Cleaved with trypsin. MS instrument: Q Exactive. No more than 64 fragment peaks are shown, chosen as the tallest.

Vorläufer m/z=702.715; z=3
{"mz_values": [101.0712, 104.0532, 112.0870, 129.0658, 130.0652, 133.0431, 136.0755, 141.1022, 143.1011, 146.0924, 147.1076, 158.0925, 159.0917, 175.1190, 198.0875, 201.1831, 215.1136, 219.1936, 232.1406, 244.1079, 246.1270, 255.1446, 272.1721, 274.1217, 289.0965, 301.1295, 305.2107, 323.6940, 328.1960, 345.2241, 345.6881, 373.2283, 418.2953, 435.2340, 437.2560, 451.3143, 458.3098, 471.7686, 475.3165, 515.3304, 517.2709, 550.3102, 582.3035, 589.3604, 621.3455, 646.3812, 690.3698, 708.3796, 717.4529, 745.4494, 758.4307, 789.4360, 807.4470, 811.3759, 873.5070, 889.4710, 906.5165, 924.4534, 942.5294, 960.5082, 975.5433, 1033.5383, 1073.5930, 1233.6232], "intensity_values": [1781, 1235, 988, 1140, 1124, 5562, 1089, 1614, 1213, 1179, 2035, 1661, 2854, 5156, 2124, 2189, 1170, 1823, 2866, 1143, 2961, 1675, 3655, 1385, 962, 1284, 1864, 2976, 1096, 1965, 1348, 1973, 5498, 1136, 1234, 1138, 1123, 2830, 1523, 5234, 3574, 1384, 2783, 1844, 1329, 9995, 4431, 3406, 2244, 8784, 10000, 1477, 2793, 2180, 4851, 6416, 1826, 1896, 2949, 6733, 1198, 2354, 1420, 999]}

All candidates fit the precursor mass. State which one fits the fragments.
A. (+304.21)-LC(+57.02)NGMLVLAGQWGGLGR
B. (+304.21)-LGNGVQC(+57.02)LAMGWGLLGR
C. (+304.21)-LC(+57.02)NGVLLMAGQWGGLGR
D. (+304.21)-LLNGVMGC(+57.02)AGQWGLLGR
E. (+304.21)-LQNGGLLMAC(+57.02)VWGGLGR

Option B.

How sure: confident
Peak assignments: 101.0712 = imm. Q, 104.0532 = imm. M, 112.0870 = imm. R-NH3, 133.0431 = imm. C(cam), 158.0925 = y(1)-NH3+, 159.0917 = imm. W, 175.1190 = y(1)+, 215.1136 = y(2)-NH3+, 232.1406 = y(2)+, 244.1079 = GW internal, 246.1270 = C(+57.02)L-CO internal, 274.1217 = C(+57.02)L internal, 289.0965 = QC(+57.02) internal, 301.1295 = GWG internal, 305.2107 = whole tag, 328.1960 = y(3)-NH3+, 345.2241 = y(3)+, 418.2953 = b(1)+, 458.3098 = y(4)+, 475.3165 = b(2)+, 515.3304 = y(5)+, 589.3604 = b(3)+, 646.3812 = b(4)+, 717.4529 = a(5)+, 745.4494 = b(5)+, 758.4307 = y(7)+, 873.5070 = b(6)+, 889.4710 = y(8)+, 960.5082 = y(9)+, 1033.5383 = b(7)+, 1073.5930 = y(10)+, 1233.6232 = y(11)+
Probable co-eluting peptide: (+304.21)-SGTASVVC(+57.02)LLNNFYPR (3+, m/z 701.36): 272.1721 = y(2)+, 435.2340 = y(3)+, 550.3102 = b(3)+, 582.3035 = y(4)+, 708.3796 = b(5)+, 807.4470 = b(6)+, 906.5165 = b(7)+